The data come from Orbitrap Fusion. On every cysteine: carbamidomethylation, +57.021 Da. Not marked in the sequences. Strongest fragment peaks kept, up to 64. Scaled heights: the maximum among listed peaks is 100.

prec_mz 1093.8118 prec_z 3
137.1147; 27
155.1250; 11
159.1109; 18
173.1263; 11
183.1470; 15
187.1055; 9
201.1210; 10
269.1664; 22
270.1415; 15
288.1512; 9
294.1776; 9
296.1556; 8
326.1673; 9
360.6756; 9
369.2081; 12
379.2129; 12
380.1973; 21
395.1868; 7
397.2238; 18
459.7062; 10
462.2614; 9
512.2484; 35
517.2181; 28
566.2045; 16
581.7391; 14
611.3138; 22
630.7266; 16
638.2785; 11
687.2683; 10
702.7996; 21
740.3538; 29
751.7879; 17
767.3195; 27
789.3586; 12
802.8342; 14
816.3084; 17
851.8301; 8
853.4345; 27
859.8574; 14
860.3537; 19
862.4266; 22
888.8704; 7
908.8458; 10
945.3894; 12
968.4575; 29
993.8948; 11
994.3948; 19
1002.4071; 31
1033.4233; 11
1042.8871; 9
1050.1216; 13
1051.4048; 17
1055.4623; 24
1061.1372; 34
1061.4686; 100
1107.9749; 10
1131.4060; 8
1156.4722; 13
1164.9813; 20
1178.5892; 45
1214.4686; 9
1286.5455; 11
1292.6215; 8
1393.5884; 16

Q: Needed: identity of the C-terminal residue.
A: Lysine, i.e. K.

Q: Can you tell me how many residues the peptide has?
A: Residues: 27.

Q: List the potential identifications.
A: R(+10)ER(+10)EES(ph)EDELEEANGNNPIDIEVDQNK(+8)
Assignment confidence: 0.99

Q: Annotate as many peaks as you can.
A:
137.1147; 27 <y1-H2O>
155.1250; 11 <y1>
159.1109; 18 <none>
173.1263; 11 <none>
183.1470; 15 <none>
187.1055; 9 <none>
201.1210; 10 <none>
269.1664; 22 <y2>
270.1415; 15 <none>
288.1512; 9 <none>
294.1776; 9 <none>
296.1556; 8 <b2>
326.1673; 9 <int PID>
360.6756; 9 <b5^2>
369.2081; 12 <none>
379.2129; 12 <y3-H2O>
380.1973; 21 <y3-NH3>
395.1868; 7 <b6-H3PO4^2>
397.2238; 18 <y3>
459.7062; 10 <b7-H3PO4^2>
462.2614; 9 <b3>
512.2484; 35 <y4>
517.2181; 28 <b8-H3PO4^2>
566.2045; 16 <b8^2>
581.7391; 14 <b9-H3PO4^2>
611.3138; 22 <y5>
630.7266; 16 <b9^2>
638.2785; 11 <b10-H3PO4^2>
687.2683; 10 <b10^2>
702.7996; 21 <b11-H3PO4^2>
740.3538; 29 <y6>
751.7879; 17 <b11^2>
767.3195; 27 <b12-H3PO4^2>
789.3586; 12 <none>
802.8342; 14 <b13-H3PO4^2>
816.3084; 17 <b12^2>
851.8301; 8 <b13^2>
853.4345; 27 <y7>
859.8574; 14 <b14-H3PO4^2>
860.3537; 19 <b14-H3PO4^2 M+1>
862.4266; 22 <none>
888.8704; 7 <none>
908.8458; 10 <b14^2>
945.3894; 12 <b16-H3PO4^2>
968.4575; 29 <y8>
993.8948; 11 <none>
994.3948; 19 <none>
1002.4071; 31 <b17-H3PO4^2>
1033.4233; 11 <b8-H3PO4>
1042.8871; 9 <b17-NH3^2>
1050.1216; 13 <none>
1051.4048; 17 <b17^2>
1055.4623; 24 <none>
1061.1372; 34 <precursor-H3PO4^3>
1061.4686; 100 <precursor-H3PO4^3 M+1>
1107.9749; 10 <none>
1131.4060; 8 <b8>
1156.4722; 13 <b19^2>
1164.9813; 20 <b20-H3PO4^2>
1178.5892; 45 <y10>
1214.4686; 9 <none>
1286.5455; 11 <none>
1292.6215; 8 <y11>
1393.5884; 16 <none>